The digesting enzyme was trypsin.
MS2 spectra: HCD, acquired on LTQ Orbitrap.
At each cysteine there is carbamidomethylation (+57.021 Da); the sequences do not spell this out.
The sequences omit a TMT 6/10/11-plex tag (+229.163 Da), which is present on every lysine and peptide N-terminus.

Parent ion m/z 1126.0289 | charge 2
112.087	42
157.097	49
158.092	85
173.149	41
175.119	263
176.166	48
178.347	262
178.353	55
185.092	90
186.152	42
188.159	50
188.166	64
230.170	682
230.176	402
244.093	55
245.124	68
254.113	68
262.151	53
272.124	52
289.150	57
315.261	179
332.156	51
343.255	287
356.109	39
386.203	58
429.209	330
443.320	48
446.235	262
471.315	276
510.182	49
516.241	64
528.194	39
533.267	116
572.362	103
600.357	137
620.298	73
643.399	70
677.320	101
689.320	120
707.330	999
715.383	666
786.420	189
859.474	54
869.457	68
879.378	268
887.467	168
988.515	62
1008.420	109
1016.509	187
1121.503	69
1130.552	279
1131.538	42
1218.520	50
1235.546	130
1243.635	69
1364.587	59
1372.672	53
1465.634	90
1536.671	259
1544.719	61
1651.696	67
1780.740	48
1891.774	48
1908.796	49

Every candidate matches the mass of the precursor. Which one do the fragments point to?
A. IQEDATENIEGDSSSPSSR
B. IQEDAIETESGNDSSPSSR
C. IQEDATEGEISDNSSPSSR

IQEDATENIEGDSSSPSSR (A).

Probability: 0.99
Marked peaks:
112.087  imm. R-NH3
157.097  internal-SP-CO
158.092  y1-NH3+
175.119  y1+
185.092  internal-SP
230.170  tag ion
244.093  internal-EN
245.124  y2-NH3+
254.113  internal-SSP-H2O
262.151  y2+
272.124  internal-SSP
315.261  a1+
332.156  y3-NH3+
343.255  b1+
429.209  y4-NH3+
443.320  a2+
446.235  y4+
471.315  b2+
516.241  y5-NH3+
533.267  y5+
572.362  a3+
600.357  b3+
620.298  y6+
689.320  y7-H2O+
707.330  y7+
715.383  b4+
786.420  b5+
859.474  a6+
869.457  b6-H2O+
879.378  y9+
887.467  b6+
988.515  a7+
1008.420  y10+
1016.509  b7+
1121.503  y11+
1130.552  b8+
1218.520  y12-NH3+
1235.546  y12+
1243.635  b9+
1364.587  y13+
1372.672  b10+
1465.634  y14+
1536.671  y15+
1544.719  b12+
1651.696  y16+
1780.740  y17+
1891.774  y18-NH3+
1908.796  y18+